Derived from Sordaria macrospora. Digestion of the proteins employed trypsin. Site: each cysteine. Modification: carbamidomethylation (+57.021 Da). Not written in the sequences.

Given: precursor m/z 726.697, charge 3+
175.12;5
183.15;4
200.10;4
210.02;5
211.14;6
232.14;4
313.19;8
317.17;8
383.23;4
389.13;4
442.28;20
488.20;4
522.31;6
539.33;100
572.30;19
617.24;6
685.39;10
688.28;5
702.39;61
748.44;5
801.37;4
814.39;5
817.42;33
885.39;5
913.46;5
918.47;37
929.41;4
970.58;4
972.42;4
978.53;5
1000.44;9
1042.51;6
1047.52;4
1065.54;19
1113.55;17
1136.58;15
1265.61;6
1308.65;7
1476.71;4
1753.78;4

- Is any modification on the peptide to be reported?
  No modification to report.

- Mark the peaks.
  539.33 → y5+
702.39 → y6+
918.47 → y8+
817.42 → y7+
442.28 → y4+
1065.54 → y9+
1113.55 → b10+
1136.58 → y10+
313.19 → internal PSK
1042.51 → b9+
211.14 → b2+
1265.61 → y11+
522.31 → y5-NH3+
617.24 → internal PMCVE
688.28 → internal PMCVEA
913.46 → b8+
175.12 → y1+
814.39 → b7+
488.20 → internal PMCV
1047.52 → y9-H2O+
232.14 → y2+
389.13 → internal PMC
183.15 → a2+
1476.71 → b13+

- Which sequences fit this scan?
  #1 IPSKPMCVEAFTDYPPLGR (prob. 99%)

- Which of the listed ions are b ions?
  b2, b7, b8, b9, b10 and b13.

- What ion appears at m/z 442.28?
  Ion: y4+. m/z: 442.28. Corresponds to the last 4 residues (PLGR), charge 1+.

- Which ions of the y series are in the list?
  y1, y2, y4, y5, y6, y7, y8, y9, y10 and y11.